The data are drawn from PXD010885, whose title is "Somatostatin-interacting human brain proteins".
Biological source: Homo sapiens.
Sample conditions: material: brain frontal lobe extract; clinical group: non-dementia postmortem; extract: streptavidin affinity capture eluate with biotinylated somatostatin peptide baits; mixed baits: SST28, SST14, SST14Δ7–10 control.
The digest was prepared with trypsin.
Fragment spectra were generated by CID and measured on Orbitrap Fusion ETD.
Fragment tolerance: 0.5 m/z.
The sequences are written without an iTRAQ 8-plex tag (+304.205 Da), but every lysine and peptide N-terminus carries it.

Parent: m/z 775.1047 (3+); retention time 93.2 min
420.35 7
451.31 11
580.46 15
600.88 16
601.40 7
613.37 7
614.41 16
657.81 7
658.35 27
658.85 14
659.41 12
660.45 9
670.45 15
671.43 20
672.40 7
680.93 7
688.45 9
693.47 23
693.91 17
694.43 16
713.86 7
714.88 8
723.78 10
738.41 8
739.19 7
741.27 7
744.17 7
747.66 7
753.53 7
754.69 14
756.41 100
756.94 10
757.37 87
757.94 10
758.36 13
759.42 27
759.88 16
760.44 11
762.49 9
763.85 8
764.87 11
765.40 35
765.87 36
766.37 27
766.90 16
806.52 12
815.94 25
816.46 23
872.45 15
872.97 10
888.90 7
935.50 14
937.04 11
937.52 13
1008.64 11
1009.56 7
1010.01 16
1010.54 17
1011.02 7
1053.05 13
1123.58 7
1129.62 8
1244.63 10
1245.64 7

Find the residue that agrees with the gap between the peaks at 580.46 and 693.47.
Between the peaks lies a gap of 113.01, matching leucine or isoleucine (L/I), for which the residue mass is 113.08.

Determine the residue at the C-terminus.
K, that is, lysine.

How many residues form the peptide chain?
Residue count: 12.

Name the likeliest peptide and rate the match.
KSFNDDAMLIEK
Confidence: confident
Other possibilities: none found

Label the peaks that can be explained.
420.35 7 none
451.31 11 y1
580.46 15 y2
600.88 16 b5^2+
601.40 7 none
613.37 7 none
614.41 16 none
657.81 7 none
658.35 27 b6^2+
658.85 14 none
659.41 12 none
660.45 9 none
670.45 15 none
671.43 20 none
672.40 7 none
680.93 7 none
688.45 9 none
693.47 23 y3
693.91 17 b7^2+
694.43 16 none
713.86 7 none
714.88 8 none
723.78 10 none
738.41 8 none
739.19 7 none
741.27 7 none
744.17 7 none
747.66 7 none
753.53 7 none
754.69 14 none
756.41 100 none
756.94 10 none
757.37 87 none
757.94 10 none
758.36 13 none
759.42 27 b8^2+
759.88 16 none
760.44 11 none
762.49 9 none
763.85 8 none
764.87 11 none
765.40 35 none
765.87 36 none
766.37 27 none
766.90 16 none
806.52 12 y4
815.94 25 b9^2+
816.46 23 none
872.45 15 b10^2+
872.97 10 none
888.90 7 none
935.50 14 none
937.04 11 b11^2+
937.52 13 none
1008.64 11 y6
1009.56 7 y6 isotope
1010.01 16 none
1010.54 17 none
1011.02 7 none
1053.05 13 none
1123.58 7 y7
1129.62 8 none
1244.63 10 none
1245.64 7 none

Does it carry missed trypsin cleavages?
1 (after K1).

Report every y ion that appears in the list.
y1, y2, y3, y4, y6 and y7.

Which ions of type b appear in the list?
b5, b6, b7, b8, b9, b10 and b11.